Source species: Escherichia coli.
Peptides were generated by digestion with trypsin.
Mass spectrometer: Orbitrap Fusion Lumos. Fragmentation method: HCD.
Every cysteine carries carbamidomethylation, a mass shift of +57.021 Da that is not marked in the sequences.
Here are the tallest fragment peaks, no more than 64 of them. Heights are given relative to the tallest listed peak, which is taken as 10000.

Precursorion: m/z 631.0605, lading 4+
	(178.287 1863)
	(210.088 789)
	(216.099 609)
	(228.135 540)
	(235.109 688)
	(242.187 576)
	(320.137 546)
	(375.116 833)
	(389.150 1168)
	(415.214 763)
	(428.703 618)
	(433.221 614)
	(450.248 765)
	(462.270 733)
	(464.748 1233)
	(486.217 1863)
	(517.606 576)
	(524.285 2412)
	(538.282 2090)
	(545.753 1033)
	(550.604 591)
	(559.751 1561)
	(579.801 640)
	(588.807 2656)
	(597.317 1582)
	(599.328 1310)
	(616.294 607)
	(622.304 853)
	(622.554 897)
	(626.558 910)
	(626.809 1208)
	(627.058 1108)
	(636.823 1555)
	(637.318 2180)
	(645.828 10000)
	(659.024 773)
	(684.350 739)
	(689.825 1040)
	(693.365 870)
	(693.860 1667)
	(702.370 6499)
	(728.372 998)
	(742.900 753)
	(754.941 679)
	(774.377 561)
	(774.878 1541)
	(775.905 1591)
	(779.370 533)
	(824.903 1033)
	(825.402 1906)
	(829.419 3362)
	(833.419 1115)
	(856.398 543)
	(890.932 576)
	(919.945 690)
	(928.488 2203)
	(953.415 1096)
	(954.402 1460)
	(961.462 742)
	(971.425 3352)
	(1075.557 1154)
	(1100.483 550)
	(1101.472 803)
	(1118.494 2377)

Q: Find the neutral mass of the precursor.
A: Multiplying (m/z − 1.00728) by 4 gives a neutral mass of 2520.213 Da.

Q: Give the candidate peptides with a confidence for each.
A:
1) QHALFSGDDFLNTFVTEHSSIR | 0.99

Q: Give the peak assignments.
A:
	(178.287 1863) ?
	(210.088 789) ?
	(216.099 609) internal NT
	(228.135 540) internal LN
	(235.109 688) internal FS
	(242.187 576) ?
	(320.137 546) b3-NH3+
	(375.116 833) internal SGDD
	(389.150 1168) ?
	(415.214 763) y7++
	(428.703 618) b8++
	(433.221 614) b4-NH3+
	(450.248 765) b4+
	(462.270 733) y4+
	(464.748 1233) y8++
	(486.217 1863) b9++
	(517.606 576) y13+++
	(524.285 2412) ?
	(538.282 2090) y9++
	(545.753 1033) ?
	(550.604 591) ?
	(559.751 1561) b10++
	(579.801 640) y10-H2O++
	(588.807 2656) y10++
	(597.317 1582) b5+
	(599.328 1310) y5+
	(616.294 607) b11++
	(622.304 853) ?
	(622.554 897) ?
	(626.558 910) prec-H2O++++
	(626.809 1208) prec-NH3++++
	(627.058 1108) prec-NH3++++ M+1
	(636.823 1555) y11-H2O++
	(637.318 2180) y11-NH3++
	(645.828 10000) y11++
	(659.024 773) ?
	(684.350 739) b6+
	(689.825 1040) ?
	(693.365 870) y12-H2O++
	(693.860 1667) y12-NH3++
	(702.370 6499) y12++
	(728.372 998) y6+
	(742.900 753) ?
	(754.941 679) ?
	(774.377 561) ?
	(774.878 1541) ?
	(775.905 1591) y13++
	(779.370 533) ?
	(824.903 1033) y14-NH3++
	(825.402 1906) y14-NH3++ M+1
	(829.419 3362) y7+
	(833.419 1115) y14++
	(856.398 543) b8+
	(890.932 576) y15++
	(919.945 690) ?
	(928.488 2203) y8+
	(953.415 1096) b9-H2O+
	(954.402 1460) b9-NH3+
	(961.462 742) ?
	(971.425 3352) b9+
	(1075.557 1154) y9+
	(1100.483 550) b10-H2O+
	(1101.472 803) b10-NH3+
	(1118.494 2377) b10+